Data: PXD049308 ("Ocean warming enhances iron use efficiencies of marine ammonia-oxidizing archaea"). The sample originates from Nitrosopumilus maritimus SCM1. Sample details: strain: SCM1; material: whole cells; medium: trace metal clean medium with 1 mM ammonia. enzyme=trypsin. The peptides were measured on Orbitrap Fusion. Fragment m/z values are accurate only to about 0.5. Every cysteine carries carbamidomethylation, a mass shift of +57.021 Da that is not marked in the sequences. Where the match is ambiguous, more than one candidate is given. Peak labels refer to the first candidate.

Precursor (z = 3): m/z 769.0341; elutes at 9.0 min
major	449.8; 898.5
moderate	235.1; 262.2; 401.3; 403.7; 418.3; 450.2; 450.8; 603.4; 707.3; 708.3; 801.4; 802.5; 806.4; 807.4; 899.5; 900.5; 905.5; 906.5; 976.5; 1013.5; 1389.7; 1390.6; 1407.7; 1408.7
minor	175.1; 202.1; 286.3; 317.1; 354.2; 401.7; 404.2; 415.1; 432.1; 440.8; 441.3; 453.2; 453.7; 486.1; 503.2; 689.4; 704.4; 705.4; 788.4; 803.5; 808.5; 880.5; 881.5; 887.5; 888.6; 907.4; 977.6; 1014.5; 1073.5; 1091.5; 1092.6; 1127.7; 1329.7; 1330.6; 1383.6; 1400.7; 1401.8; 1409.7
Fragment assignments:
175.1: y1 +R
262.2: y2 +S
418.3: y4 +GV
603.4: y6 +GQ
704.4: y7 +T
801.4: y8 +P
898.5: y9 +P
449.8: y9++
1013.5: y10 +D
1127.7: y11 +N
1329.7: y13 +DS
1400.7: y14 +A
235.1: b2 +HP
707.3: b7
354.2: b7++
806.4: b8 +V
403.7: b8++
905.5: b9 +V
453.2: b9++
976.5: b10 +A
1091.5: b11 +D
1407.7: b14 +SND
881.5: y9-NH3
1383.6: y14-NH3
689.4: b7-H2O
788.4: b8-H2O
887.5: b9-H2O
1073.5: b11-H2O
1389.7: b14-H2O
401.3: y4-NH3 or y8++
705.4: y7 M+1
708.3: b7 M+1
802.5: y8 M+1
807.4: b8 M+1
888.6: b9-H2O M+1
899.5: y9 M+1
906.5: b9 M+1
977.6: b10 M+1
1014.5: y10 M+1
1092.6: b11 M+1
1330.6: y13 M+1
1390.6: b14-H2O M+1
1401.8: y14 M+1
1408.7: b14 M+1
Leading candidate: HPTAGQDVVADSNDPPTGQGVSR
Confidence: 0.99
Mods: none
Molecular formula: C94H149N31O37
Calculated mass: 2304.0731 Da
Error: +3.2 ppm
Explained intensity: 83%
Cleavages seen: 15 of 22
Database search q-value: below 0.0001
Protein: Large ribosomal subunit protein uL4 (rpl4, A9A5J3)
Measured neutral mass: 2304.080 Da
Residues whose order the peaks leave open: H1-P2, T3-D7, G18-Q19, G20-V21